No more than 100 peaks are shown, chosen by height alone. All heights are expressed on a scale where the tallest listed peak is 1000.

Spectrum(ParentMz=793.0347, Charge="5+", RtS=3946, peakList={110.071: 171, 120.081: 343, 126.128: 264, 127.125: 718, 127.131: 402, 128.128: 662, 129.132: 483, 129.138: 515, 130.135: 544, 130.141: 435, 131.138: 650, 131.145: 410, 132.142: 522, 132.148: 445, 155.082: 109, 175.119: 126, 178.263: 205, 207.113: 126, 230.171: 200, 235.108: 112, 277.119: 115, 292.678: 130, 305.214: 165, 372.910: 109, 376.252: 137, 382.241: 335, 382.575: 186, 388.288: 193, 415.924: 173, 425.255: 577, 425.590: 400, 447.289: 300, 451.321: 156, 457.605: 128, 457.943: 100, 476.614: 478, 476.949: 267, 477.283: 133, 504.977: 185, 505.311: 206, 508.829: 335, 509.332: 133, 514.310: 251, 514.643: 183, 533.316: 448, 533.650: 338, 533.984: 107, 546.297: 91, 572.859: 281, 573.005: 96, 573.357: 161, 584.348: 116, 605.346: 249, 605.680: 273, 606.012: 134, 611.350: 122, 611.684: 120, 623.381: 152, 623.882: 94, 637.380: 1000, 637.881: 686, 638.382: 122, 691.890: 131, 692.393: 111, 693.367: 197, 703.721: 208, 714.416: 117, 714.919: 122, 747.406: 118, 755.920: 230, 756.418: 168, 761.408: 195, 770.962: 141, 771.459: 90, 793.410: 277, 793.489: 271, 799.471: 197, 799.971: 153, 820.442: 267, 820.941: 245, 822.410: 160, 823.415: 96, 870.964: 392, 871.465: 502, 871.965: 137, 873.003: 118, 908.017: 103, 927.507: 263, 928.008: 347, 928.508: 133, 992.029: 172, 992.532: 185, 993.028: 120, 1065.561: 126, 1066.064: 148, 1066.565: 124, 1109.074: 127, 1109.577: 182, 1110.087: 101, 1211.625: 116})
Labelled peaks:
mz,ion
175.12,y1
546.30,y5
693.37,y6
822.41,y7
691.89,y9 2+
755.92,y10 2+
820.44,y11 2+
870.96,y12 2+
927.51,y13 2+
992.03,y14 2+
1065.56,y15 2+
1109.07,y16 2+
376.25,b1
447.29,b2
584.35,b3
292.68,b3 2+
508.83,b4 2+
572.86,b5 2+
382.24,b5 3+
637.38,b6 2+
425.26,b6 3+
457.61,b7 3+
714.42,b8 2+
476.61,b8 3+
770.96,b9 2+
514.31,b9 3+
799.47,b10 2+
533.32,b10 3+
873.00,b11 2+
611.35,b12 3+
747.41,y10-NH3 2+
155.08,internal PG
207.11,internal FS-CO
235.11,internal FS
277.12,internal FE
110.07,imm H
120.08,imm F
305.21,whole tag
126.13,reporter
127.13,reporter
127.13,reporter
128.13,reporter
129.13,reporter
129.14,reporter
130.14,reporter
130.14,reporter
131.14,reporter
131.15,reporter
132.14,reporter
132.15,reporter
382.58,b5 3+ iso1
425.59,b6 3+ iso1
457.94,b7 3+ iso1
476.95,b8 3+ iso1
477.28,b8 3+ iso2
509.33,b4 2+ iso1
514.64,b9 3+ iso1
533.65,b10 3+ iso1
533.98,b10 3+ iso2
573.36,b5 2+ iso1
611.68,b12 3+ iso1
637.88,b6 2+ iso1
638.38,b6 2+ iso2
692.39,y9 2+ iso1
714.92,b8 2+ iso1
756.42,y10 2+ iso1
771.46,b9 2+ iso1
799.97,b10 2+ iso1
820.94,y11 2+ iso1
823.42,y7 iso1
871.47,y12 2+ iso1
871.97,y12 2+ iso2
928.01,y13 2+ iso1
928.51,y13 2+ iso2
992.53,y14 2+ iso1
993.03,y14 2+ iso2
1066.06,y15 2+ iso1
1066.57,y15 2+ iso2
1109.58,y16 2+ iso1
1110.09,y16 2+ iso2
Peptide: (+304.21)-AAHK(+304.21)QEPGLGFSFELTEQQK(+304.21)EFQATAR
Estimated confidence: near certain, 99%
Precursor mass error: +1.4 ppm | Matched intensity: 85% | From protein: Medium-chain specific acyl-CoA dehydrogenase, mitochondrial (Acadm, P45952) | Location: 27-53 | Taxon: Mus musculus | Measured neutral mass: 3960.137 Da | Order not fixed by the main ion series: Q19-K20, Q23-A26

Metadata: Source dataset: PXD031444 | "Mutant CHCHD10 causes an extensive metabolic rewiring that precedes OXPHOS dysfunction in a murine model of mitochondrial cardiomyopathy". Sampled organism(s): Mus musculus. Conditions of this sample: material: heart. Digestion enzyme: trypsin. Peptides were fragmented with HCD and the spectra were recorded on Orbitrap Fusion Lumos.